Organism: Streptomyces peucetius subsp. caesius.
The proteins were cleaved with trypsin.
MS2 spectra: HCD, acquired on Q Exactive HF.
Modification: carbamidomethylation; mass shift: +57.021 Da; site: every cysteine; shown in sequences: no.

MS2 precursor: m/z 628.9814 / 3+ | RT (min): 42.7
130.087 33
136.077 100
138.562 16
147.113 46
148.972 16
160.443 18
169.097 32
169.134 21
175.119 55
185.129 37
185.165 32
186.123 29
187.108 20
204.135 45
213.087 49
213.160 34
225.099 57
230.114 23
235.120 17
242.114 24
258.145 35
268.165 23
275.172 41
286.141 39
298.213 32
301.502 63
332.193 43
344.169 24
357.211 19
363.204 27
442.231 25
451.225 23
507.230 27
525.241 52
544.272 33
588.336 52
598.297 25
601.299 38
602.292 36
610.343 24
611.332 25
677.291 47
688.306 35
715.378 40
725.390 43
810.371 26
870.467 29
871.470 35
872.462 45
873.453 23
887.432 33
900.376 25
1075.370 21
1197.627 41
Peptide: HSATQYPDIFHAEIAGK
Match probability: 99%
Elemental formula: C85H125N23O26
Mass error: +3.1 ppm
Bonds covered: 9 of 16
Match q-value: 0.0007
Protein: Malate dehydrogenase (mdh, A0ABY6IAB7)
Organism: Streptomyces peucetius
Observed mass: 1883.922 Da
Residues the ladder does not order: H1-S2, A3-Q5, P7-I9, A12-I14
Annotation: 136.077 immonium Y, 225.099 b2, 525.241 b5, 588.336 y6, 147.113 y1, 872.462 y8, 204.135 y2, 725.390 y7, 275.172 y3, 1197.627 y11, 688.306 b6, 258.145 y3-NH3, 130.087 y1-NH3, 186.123 y2-H2O, 363.204 y7²⁺, 187.108 y2-NH3